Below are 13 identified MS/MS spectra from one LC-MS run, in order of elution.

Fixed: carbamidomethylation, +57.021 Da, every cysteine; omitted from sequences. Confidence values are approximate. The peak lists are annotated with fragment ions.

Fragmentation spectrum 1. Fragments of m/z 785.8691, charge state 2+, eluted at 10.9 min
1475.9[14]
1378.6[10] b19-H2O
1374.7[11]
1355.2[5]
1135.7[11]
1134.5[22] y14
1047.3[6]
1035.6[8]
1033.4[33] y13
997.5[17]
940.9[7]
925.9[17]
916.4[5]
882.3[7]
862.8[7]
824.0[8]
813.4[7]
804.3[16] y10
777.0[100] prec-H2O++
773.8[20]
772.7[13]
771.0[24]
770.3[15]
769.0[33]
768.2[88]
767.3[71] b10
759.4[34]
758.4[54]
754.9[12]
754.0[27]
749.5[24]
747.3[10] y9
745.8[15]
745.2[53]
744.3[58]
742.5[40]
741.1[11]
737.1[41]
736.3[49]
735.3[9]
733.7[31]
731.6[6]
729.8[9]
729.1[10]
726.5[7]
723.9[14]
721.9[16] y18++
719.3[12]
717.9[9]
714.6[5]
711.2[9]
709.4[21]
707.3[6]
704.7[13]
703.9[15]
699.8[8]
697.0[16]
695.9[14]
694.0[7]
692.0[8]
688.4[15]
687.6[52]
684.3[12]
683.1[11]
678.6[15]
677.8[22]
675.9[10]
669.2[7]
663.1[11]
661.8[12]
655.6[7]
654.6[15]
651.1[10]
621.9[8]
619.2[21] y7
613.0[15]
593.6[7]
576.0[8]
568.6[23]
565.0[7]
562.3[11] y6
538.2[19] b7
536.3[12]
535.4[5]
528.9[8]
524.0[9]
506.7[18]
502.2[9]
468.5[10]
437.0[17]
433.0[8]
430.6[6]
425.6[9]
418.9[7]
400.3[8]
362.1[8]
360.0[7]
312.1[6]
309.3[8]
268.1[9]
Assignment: AGGGGHTGATGGAGAGTGTR (0.90)
PTMs: none
Calculated monoisotopic mass: 1569.7244 Da
Share of listed intensity explained: 19%
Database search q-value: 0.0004

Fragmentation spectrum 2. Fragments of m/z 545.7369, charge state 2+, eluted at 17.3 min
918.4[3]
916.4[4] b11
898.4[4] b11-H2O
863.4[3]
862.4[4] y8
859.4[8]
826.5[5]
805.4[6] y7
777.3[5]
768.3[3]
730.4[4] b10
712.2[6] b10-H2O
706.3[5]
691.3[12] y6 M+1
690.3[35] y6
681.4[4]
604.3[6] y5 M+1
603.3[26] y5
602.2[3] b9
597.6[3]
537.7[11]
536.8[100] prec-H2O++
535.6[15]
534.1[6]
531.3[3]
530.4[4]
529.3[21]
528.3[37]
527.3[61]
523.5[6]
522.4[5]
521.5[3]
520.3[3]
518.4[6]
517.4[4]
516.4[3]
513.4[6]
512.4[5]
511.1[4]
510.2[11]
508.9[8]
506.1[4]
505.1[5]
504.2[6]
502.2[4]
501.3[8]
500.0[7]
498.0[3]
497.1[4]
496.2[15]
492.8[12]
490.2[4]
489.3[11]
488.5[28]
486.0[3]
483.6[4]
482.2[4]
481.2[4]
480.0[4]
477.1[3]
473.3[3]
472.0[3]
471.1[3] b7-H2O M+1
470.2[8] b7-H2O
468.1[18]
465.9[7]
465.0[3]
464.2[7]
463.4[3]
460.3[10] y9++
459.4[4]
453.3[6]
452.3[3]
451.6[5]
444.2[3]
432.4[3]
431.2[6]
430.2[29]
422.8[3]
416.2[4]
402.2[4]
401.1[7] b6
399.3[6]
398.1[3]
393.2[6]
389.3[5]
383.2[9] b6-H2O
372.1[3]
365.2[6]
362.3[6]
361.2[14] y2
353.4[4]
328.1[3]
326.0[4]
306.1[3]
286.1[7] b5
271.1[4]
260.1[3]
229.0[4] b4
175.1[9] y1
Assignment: GGGGGDSGGQWR (0.99)
PTMs: none
Calculated monoisotopic mass: 1089.4588 Da
Share of listed intensity explained: 34%
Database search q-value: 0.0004

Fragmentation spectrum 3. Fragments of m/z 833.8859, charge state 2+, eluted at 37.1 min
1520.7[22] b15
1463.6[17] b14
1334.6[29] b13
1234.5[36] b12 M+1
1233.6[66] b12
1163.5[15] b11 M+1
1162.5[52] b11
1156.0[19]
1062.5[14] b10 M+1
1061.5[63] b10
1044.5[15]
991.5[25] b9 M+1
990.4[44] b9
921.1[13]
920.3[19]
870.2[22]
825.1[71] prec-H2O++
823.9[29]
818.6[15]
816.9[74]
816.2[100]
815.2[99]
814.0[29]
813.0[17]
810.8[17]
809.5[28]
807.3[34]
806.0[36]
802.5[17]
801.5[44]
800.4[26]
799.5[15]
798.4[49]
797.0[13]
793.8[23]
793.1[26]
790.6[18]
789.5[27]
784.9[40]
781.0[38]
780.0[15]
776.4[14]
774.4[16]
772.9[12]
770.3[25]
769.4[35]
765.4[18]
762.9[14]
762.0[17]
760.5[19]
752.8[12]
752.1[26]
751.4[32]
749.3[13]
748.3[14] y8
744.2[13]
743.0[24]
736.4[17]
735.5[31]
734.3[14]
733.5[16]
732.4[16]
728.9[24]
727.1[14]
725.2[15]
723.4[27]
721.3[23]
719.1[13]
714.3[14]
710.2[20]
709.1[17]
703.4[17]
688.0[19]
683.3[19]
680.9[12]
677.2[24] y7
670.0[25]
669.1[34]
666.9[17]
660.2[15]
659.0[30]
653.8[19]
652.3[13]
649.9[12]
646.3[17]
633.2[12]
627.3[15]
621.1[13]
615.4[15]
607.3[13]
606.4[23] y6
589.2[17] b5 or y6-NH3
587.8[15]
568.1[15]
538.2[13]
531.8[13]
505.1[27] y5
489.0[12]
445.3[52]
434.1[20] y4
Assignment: RIFGDQDSAATATEGQ (0.99)
PTMs: none
Calculated monoisotopic mass: 1665.7594 Da
Share of listed intensity explained: 23%
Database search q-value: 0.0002

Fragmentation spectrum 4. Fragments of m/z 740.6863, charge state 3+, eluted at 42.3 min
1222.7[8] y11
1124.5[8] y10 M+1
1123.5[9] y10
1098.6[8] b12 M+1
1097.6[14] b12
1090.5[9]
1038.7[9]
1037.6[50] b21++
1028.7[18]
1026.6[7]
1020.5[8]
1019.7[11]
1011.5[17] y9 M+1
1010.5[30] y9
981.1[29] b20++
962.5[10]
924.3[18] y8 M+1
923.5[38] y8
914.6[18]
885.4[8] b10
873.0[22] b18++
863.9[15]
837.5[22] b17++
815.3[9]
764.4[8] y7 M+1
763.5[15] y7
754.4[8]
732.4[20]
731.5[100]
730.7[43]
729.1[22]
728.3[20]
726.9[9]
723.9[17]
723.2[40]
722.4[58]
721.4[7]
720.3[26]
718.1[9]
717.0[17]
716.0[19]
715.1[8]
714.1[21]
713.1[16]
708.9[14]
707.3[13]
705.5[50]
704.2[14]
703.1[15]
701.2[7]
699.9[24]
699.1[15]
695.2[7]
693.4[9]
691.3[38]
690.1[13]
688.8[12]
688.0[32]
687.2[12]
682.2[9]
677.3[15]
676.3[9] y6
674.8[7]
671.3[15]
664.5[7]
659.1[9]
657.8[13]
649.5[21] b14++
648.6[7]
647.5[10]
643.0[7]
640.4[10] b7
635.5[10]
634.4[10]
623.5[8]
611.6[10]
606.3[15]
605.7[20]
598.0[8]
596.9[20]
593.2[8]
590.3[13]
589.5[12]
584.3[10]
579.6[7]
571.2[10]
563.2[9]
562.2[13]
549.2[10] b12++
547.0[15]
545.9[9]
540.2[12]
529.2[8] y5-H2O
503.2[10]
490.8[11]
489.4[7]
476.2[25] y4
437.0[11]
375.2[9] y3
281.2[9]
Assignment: ATHGTGDGSTIVISCSEATDIK (0.99)
PTMs: only the fixed ones
Calculated monoisotopic mass: 2219.0376 Da
Share of listed intensity explained: 25%
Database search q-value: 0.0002

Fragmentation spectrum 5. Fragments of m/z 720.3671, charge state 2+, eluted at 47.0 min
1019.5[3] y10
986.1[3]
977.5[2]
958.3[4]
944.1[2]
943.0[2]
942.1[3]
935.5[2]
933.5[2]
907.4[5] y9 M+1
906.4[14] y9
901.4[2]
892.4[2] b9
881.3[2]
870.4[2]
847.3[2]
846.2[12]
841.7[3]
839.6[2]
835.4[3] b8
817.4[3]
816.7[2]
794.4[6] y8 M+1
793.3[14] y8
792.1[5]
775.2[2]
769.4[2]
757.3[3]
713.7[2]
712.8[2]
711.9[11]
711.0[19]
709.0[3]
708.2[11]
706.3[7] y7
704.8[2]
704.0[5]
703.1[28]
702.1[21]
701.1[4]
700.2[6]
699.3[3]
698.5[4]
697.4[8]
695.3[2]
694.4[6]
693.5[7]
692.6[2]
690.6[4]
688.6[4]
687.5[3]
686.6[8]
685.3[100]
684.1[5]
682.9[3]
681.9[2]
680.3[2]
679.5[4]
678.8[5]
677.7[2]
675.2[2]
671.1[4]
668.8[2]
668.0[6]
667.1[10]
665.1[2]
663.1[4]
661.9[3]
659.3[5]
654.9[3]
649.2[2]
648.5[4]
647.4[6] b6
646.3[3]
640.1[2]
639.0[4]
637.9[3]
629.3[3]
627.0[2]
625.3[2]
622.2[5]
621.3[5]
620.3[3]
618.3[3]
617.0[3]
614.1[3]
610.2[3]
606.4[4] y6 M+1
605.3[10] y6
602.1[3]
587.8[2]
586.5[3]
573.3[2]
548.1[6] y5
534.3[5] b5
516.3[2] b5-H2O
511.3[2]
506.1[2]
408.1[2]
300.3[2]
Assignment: YGSLIISTGCAAAR (0.99)
PTMs: only the fixed ones
Calculated monoisotopic mass: 1438.7238 Da
Share of listed intensity explained: 16%
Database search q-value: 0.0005

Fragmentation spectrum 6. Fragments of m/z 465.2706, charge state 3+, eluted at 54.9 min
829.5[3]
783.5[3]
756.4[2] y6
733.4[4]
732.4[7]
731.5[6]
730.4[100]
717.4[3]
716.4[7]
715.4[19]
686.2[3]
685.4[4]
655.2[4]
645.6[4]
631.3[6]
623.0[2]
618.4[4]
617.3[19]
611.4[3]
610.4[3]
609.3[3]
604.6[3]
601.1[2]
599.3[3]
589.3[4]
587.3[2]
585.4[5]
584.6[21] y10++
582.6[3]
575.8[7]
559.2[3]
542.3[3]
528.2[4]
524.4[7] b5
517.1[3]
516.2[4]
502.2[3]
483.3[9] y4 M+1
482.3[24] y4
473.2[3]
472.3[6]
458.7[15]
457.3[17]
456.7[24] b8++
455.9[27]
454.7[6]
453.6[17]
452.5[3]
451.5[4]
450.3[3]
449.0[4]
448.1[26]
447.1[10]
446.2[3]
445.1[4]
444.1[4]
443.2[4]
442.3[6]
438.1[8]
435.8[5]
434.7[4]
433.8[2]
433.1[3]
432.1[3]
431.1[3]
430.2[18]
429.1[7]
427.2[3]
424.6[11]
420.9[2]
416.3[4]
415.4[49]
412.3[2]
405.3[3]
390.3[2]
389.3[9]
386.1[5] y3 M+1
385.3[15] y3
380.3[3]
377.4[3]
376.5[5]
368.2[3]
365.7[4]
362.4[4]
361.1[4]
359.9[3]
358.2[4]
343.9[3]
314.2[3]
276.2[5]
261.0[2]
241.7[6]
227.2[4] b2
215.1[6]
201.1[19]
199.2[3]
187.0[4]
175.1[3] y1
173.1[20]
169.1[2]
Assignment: LIILANNCPPLR (0.90)
PTMs: only the fixed ones
Calculated monoisotopic mass: 1392.7911 Da
Share of listed intensity explained: 15%
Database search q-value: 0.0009

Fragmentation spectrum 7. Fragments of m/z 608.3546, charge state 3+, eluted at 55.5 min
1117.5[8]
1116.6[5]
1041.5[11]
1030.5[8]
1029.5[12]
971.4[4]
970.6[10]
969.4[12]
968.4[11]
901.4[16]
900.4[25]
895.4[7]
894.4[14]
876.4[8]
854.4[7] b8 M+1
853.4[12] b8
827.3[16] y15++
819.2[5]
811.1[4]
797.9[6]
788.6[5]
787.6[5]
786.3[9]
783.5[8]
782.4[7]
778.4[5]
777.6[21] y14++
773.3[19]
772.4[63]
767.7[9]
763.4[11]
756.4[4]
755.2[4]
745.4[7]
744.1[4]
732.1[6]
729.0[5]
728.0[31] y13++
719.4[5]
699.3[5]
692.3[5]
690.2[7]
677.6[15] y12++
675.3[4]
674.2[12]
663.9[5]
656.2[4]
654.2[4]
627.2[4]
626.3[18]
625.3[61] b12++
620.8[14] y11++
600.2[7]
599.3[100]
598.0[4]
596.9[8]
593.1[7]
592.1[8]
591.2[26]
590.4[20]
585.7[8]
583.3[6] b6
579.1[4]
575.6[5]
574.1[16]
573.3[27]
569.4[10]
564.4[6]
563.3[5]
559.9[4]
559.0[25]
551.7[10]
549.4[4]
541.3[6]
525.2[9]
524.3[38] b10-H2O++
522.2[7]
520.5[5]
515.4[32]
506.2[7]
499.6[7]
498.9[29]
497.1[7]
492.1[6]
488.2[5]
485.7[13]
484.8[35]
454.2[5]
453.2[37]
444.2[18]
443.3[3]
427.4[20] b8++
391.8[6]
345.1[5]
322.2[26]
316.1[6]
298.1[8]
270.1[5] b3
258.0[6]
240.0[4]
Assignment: VAVVTINRPDALNALTR (0.90)
PTMs: none
Calculated monoisotopic mass: 1822.0425 Da
Share of listed intensity explained: 20%
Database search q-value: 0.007

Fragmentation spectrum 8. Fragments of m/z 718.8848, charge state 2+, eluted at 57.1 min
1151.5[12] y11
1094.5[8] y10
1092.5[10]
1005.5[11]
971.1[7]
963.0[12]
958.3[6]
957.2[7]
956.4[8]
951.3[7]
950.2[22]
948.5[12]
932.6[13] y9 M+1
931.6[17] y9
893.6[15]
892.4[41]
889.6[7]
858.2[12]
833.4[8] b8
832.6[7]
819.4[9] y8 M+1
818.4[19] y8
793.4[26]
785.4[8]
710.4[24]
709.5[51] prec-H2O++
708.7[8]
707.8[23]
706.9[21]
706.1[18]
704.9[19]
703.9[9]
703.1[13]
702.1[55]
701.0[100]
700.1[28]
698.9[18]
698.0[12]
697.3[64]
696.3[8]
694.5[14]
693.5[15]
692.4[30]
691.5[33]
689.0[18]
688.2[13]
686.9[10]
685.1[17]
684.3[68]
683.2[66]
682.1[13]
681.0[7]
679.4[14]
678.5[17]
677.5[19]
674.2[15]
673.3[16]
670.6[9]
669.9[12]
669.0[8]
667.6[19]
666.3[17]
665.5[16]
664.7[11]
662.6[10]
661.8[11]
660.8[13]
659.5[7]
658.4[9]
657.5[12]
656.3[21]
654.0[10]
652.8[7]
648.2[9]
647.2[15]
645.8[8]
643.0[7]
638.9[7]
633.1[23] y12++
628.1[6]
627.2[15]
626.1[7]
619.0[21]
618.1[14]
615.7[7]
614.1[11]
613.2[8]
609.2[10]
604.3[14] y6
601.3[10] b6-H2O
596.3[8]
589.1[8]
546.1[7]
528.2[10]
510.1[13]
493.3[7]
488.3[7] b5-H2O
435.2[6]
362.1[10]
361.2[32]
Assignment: TALGYIDVEATGVK (0.90)
PTMs: none
Calculated monoisotopic mass: 1435.7559 Da
Share of listed intensity explained: 12%
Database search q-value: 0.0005

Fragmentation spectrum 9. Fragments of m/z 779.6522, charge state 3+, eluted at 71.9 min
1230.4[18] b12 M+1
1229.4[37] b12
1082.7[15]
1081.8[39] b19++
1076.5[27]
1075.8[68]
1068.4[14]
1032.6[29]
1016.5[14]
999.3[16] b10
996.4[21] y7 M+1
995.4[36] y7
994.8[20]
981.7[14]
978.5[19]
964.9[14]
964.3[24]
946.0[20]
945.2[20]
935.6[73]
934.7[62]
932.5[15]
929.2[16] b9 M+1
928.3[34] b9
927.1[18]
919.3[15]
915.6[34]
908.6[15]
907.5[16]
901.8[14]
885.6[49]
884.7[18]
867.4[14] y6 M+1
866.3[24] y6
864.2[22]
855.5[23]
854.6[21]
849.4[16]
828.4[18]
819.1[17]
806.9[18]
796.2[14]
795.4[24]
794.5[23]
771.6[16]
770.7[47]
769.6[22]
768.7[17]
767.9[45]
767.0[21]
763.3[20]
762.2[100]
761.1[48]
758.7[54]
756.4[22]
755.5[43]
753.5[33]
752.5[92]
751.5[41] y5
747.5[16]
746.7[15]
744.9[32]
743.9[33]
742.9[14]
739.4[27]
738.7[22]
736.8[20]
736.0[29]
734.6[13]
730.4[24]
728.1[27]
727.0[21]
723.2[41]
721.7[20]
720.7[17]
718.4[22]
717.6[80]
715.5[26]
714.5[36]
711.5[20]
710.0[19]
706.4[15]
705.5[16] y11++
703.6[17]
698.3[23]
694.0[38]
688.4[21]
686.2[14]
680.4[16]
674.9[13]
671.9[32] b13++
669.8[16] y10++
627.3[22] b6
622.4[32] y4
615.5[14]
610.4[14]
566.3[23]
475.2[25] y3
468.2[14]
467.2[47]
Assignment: VPGDEEEDGADDLEDEFNWR (0.90)
PTMs: none
Calculated monoisotopic mass: 2335.9353 Da
Share of listed intensity explained: 16%
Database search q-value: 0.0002

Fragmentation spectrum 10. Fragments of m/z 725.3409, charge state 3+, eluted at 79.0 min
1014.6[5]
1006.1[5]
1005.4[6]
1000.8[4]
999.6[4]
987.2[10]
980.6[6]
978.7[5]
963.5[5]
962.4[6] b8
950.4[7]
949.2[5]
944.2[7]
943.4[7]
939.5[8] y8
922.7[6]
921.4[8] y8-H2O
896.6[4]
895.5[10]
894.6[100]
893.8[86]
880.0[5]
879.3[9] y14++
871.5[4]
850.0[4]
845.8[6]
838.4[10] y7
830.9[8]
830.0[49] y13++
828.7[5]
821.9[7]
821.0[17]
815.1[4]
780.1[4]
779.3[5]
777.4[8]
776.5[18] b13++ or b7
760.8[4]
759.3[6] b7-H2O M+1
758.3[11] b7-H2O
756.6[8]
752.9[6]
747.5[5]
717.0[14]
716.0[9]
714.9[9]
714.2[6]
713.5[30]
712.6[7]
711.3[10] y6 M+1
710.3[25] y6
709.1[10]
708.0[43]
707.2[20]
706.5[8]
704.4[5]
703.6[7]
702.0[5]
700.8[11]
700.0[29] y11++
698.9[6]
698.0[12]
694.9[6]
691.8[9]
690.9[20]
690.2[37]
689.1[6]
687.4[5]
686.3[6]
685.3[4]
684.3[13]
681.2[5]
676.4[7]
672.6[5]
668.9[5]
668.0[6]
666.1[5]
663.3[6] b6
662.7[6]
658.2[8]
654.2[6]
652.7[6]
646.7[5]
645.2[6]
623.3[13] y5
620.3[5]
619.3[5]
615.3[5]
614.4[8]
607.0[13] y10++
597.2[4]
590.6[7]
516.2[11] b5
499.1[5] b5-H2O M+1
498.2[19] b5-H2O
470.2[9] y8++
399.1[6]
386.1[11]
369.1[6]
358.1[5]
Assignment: EATDVFIWCLTQSPESYK (0.99)
PTMs: only the fixed ones
Calculated monoisotopic mass: 2173.0038 Da
Share of listed intensity explained: 24%
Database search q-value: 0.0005

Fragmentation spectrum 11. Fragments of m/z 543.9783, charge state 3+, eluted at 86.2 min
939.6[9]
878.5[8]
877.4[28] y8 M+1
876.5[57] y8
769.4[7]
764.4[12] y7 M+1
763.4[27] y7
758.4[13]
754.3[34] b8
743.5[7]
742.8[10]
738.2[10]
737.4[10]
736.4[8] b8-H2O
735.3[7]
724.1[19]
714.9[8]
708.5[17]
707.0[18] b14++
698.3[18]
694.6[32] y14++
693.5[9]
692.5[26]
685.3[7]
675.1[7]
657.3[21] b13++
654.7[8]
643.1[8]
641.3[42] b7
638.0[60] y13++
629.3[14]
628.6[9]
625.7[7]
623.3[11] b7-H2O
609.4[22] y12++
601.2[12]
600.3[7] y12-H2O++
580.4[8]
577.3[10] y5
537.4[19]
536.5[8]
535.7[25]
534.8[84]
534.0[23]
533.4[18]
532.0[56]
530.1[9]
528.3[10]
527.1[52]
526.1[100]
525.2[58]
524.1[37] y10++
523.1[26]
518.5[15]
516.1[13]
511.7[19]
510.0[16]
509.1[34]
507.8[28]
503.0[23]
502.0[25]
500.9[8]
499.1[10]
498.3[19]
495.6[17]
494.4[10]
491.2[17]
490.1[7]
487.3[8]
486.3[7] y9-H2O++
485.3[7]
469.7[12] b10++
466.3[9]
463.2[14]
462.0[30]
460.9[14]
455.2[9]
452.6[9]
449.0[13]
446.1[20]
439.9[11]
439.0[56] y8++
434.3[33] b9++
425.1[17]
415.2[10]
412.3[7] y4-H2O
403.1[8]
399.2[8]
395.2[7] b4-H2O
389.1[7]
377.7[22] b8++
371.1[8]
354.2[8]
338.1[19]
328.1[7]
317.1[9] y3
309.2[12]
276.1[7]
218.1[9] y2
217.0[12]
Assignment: ELLGGNGILADFLVAK (0.99)
PTMs: none
Calculated monoisotopic mass: 1628.9138 Da
Share of listed intensity explained: 32%
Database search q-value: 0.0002

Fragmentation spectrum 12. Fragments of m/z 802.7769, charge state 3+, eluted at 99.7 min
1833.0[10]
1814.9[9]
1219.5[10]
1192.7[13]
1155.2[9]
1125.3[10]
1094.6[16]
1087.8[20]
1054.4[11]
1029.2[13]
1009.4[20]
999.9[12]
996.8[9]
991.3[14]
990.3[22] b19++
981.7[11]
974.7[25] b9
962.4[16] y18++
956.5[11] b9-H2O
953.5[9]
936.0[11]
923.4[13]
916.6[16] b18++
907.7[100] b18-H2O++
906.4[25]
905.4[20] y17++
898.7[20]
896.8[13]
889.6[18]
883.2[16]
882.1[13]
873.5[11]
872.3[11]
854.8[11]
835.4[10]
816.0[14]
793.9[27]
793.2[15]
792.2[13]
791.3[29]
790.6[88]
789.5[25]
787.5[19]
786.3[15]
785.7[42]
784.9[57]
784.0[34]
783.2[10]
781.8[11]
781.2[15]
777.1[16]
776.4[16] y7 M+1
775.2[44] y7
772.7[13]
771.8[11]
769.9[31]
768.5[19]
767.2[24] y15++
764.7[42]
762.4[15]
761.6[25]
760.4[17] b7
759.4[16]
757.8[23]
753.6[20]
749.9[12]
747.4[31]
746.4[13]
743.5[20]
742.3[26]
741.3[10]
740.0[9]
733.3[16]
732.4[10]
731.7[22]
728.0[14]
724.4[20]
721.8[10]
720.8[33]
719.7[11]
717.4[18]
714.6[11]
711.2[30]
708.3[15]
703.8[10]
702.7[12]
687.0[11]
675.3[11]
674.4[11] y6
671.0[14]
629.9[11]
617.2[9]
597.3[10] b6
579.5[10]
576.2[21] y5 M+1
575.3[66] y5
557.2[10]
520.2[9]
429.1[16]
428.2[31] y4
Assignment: VATVLLYLTDVAEGGETVFPLAK (0.90)
PTMs: none
Calculated monoisotopic mass: 2405.3094 Da
Share of listed intensity explained: 23%
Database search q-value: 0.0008

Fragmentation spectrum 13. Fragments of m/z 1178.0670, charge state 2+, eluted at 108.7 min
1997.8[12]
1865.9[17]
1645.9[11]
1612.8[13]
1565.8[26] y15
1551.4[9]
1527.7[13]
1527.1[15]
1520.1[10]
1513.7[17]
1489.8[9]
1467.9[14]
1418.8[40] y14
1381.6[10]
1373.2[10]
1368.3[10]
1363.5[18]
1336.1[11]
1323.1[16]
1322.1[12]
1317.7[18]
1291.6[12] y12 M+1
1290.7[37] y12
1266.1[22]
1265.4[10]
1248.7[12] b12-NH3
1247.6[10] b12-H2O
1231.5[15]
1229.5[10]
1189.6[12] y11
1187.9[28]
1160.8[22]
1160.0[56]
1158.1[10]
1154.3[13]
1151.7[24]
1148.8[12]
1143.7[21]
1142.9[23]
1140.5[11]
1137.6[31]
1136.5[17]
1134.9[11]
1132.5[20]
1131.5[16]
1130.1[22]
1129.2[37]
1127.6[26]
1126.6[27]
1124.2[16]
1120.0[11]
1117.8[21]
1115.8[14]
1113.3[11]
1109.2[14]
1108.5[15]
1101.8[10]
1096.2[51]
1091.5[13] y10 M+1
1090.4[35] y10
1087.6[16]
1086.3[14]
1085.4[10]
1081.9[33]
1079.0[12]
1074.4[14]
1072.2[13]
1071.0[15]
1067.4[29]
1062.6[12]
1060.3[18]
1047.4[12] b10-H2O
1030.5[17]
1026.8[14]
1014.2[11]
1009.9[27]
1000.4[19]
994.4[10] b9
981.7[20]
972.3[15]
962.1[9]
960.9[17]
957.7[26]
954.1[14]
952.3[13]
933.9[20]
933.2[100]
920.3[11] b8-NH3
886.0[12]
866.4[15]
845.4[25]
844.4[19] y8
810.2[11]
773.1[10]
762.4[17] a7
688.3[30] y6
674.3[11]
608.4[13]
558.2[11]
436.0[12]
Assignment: NALDFNDFGATVMDGVTELLGR (0.90)
PTMs: none
Calculated monoisotopic mass: 2354.1213 Da
Share of listed intensity explained: 16%
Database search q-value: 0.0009

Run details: The digest was prepared with trypsin. Fragmentation was carried out by CID. Fragments were measured at unit resolution, so match them within 0.5 m/z.